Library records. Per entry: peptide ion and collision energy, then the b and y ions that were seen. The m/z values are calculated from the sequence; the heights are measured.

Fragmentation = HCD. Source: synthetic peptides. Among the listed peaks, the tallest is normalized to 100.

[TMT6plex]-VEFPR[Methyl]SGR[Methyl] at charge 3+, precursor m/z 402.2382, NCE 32
189.135	16	y1
246.156	14	y2
300.682	10	y5²⁺
329.239	22	b1
333.188	44	y3
374.217	68	y6²⁺
436.763	4	b5²⁺
438.738	17	y7²⁺
458.281	100	b2
480.279	2	b6²⁺
508.790	5	b7²⁺
600.358	2	y5
605.350	51	b3
702.402	1	b4
876.469	2	y7

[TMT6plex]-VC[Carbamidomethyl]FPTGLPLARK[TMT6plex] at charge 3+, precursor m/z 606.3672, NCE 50
329.239	65	b1
376.276	51	y1
407.279	5	y5²⁺
489.269	100	b2
532.377	3	y2
591.382	3	y9²⁺
603.414	3	y3
636.338	54	b3
716.498	2	y4
733.390	2	b4
813.551	14	y5
834.438	8	b5
891.460	14	b6
926.635	1	y6
983.656	4	y7
1004.544	2	b7
1084.704	3	y8
1181.757	9	y9
1328.825	1	y10
1488.856	1	y11

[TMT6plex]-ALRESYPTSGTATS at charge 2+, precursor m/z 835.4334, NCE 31
106.050	2	y1
207.098	27	y2
278.135	4	y3
301.207	8	b1
379.182	1	y4
414.291	4	b2
436.204	2	y5
523.236	3	y6
523.795	10	b7²⁺
570.393	3	b3
574.319	8	b8²⁺
617.835	14	b9²⁺
646.346	21	b10²⁺
696.870	90	b11²⁺
699.435	6	b4
721.336	25	y8
732.388	100	b12²⁺
782.912	68	b13²⁺
786.467	8	b5
884.400	3	y9
949.530	27	b6
1147.631	5	b8
1234.663	4	b9
1256.575	1	y12
1291.684	6	b10
1369.659	3	y13
1392.732	4	b11
1463.769	5	b12

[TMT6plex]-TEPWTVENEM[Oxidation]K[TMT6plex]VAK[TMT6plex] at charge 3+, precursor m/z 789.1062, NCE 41
331.218	53	b1
376.276	60	y1
447.313	44	y2
452.323	15	y4²⁺
460.260	100	b2
546.381	27	y3
557.313	13	b3
743.393	24	b4
844.440	26	b5
903.639	7	y4
943.509	12	b6
1072.551	21	b7
1186.594	7	b8
1315.637	7	b9
1422.803	4	y8

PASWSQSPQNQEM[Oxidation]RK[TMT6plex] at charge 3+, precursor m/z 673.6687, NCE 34
169.097	45	b2
256.129	45	b3
376.276	6	y1
442.208	7	b4
468.760	3	y5²⁺
529.241	3	b5
589.811	3	y7²⁺
638.337	62	y8²⁺
657.299	6	b6
681.854	56	y9²⁺
745.883	40	y10²⁺
789.399	100	y11²⁺
882.438	24	y12²⁺
925.954	55	y13²⁺
961.473	16	y14²⁺

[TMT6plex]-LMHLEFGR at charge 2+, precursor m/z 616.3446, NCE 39
175.119	59	y1
232.140	9	y2
343.254	74	b1
362.723	23	b4²⁺
379.209	76	y3
379.701	6	y6²⁺
427.244	59	b5²⁺
474.295	72	b2
500.778	9	b6²⁺
508.251	19	y4
529.289	9	b7²⁺
611.354	100	b3
621.336	29	y5
724.438	24	b4
758.394	38	y6
853.480	42	b5
889.435	52	y7
1000.549	7	b6

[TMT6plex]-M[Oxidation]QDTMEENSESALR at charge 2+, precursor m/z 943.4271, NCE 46
175.119	100	y1
288.203	11	y2
359.240	13	y3
377.206	5	b1
446.272	41	y4
575.315	10	y5
620.291	4	b3
662.347	10	y6
721.339	7	b4
776.390	19	y7
852.379	4	b5
905.432	13	y8
981.422	2	b6
1034.475	5	y9
1165.515	13	y10
1266.563	14	y11
1381.590	3	y12

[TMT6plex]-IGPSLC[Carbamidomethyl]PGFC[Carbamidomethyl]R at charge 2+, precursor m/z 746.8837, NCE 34
175.119	49	y1
335.150	8	y2
343.254	100	b1
400.276	53	b2
539.240	5	y4
584.361	20	b4
636.292	37	y5
697.445	31	b5
796.323	17	y6
857.475	51	b6
909.407	5	y7
1011.549	11	b8
1093.492	24	y9
1150.513	70	y10
1158.618	5	b9
1318.649	8	b10